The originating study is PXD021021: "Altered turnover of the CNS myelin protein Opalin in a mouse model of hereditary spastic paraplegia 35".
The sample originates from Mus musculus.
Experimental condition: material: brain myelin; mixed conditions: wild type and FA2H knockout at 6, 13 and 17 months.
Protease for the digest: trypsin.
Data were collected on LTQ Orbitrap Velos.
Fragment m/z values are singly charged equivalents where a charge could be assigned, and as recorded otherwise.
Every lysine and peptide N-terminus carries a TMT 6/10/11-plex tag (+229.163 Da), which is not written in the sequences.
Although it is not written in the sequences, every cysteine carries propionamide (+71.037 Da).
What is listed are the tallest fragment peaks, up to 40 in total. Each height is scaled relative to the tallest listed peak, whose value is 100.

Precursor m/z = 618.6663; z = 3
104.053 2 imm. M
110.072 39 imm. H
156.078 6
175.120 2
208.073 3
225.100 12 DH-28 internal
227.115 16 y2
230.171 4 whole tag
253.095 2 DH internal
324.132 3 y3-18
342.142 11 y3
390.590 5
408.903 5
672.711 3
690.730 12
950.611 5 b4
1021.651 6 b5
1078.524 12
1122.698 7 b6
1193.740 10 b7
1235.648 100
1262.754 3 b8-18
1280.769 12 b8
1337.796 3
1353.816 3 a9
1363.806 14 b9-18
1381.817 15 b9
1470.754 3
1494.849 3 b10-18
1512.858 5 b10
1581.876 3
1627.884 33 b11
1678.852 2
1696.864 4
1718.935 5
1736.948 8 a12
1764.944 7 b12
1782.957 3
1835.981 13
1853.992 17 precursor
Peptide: SKYLATASTMDHA
Confidence: 0.99
Monoisotopic mass: 1852.9759 Da; Explained intensity: 56%; Backbone bonds with an ion: 9 of 12; From protein: Myelin basic protein (Mbp, P04370); Location: 144-156; Taxon: Mus musculus; Termini: one end was not made by the enzyme